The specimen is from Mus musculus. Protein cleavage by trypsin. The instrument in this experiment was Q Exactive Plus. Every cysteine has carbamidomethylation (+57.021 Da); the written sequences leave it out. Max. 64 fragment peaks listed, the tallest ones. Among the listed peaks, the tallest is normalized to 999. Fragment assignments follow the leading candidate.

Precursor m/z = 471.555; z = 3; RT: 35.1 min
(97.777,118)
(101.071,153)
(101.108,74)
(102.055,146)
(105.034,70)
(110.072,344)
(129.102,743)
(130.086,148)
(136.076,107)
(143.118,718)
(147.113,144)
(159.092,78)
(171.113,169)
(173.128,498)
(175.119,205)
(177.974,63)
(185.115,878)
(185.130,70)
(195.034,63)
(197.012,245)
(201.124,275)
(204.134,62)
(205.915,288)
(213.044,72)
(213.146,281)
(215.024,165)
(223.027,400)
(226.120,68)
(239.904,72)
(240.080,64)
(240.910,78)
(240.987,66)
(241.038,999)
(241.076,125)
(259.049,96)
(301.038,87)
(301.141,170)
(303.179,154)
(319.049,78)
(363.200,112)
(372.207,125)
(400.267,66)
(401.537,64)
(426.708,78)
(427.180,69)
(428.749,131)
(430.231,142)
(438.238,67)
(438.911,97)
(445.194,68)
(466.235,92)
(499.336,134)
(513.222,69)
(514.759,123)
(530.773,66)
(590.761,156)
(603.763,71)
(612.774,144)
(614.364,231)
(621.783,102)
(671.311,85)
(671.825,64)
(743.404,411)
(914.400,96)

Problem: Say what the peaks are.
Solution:
y1+ +K: 147.113
y2+ +G: 204.134
y4+ +PE: 430.231
y8+: 914.400
y11++ +EAQ: 621.783
y12++ +V: 671.311
b2+ +AV: 171.113
y1-H2O+: 129.102
y1-NH3+: 130.086
y9-NH3++: 513.222
y11-H2O++: 612.774
a2+: 143.118
imm(Q): 101.071
imm(K): 101.108
imm(E): 102.055
imm(H): 110.072

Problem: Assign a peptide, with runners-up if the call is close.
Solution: AVEAQSEMHPEGK (almost certain)
Likely interfering peptide: SLEDVKPR [z=2] - y1+ 175.119, b2+ 201.124, y3+ 400.267, b4+ 445.194, y4+ 499.336, y5+ 614.364, y6+ 743.404